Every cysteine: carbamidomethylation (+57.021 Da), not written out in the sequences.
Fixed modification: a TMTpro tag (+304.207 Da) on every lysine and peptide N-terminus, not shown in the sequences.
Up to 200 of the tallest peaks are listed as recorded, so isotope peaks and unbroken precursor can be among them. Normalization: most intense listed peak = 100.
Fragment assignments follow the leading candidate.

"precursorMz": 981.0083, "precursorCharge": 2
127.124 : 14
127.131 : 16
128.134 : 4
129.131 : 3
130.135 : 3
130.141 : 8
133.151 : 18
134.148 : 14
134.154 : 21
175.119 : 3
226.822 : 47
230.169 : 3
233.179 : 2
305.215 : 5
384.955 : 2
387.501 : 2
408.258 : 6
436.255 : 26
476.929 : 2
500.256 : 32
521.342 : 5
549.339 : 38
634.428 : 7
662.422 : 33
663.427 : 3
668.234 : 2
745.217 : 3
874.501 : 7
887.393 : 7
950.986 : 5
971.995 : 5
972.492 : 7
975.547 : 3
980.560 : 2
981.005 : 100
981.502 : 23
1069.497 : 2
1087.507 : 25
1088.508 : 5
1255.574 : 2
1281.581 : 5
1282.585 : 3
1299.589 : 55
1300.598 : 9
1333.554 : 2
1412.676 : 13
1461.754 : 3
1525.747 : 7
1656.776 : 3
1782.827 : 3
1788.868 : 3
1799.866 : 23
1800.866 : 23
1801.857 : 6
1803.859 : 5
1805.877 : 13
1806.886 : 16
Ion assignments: y1 +R at 175.119; y4 +SHT at 500.256; y9 at 887.393; y11 +TV at 1087.507; y13 +PD at 1299.589; y14 +L at 1412.676; y15 +L at 1525.747; b1 +M at 436.255; b2 +L at 549.339; b3 +L at 662.422; b5 +PD at 874.501; b6 +T at 975.547; b12 at 1461.754; y11-H2O at 1069.497; y13-H2O at 1281.581; a1 at 408.258; a2 at 521.342; a3 at 634.428; p-H2O²⁺ at 971.995; p-NH3²⁺ at 972.492; p²⁺ at 981.005; whole tag at 305.215; reporter at 127.124; reporter at 127.131; reporter at 128.134; reporter at 129.131; reporter at 130.135; reporter at 130.141; reporter at 133.151; reporter at 134.148; reporter at 134.154; b3 isotope at 663.427; p²⁺ isotope at 981.502; y11 isotope at 1088.508; y13-H2O isotope at 1282.585; y13 isotope at 1300.598
Proposed sequence: MLLPDTVGTGGDSHTR
Estimated confidence: confident
Formula: C76[13C]7H138N22[15N]2O28S
Mass error: +0.6 ppm
Explained intensity: 76%
Backbone bonds with an ion: 8 of 15
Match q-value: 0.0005

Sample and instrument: Protein cleavage by trypsin. Mass spectrometer: Orbitrap Fusion Lumos.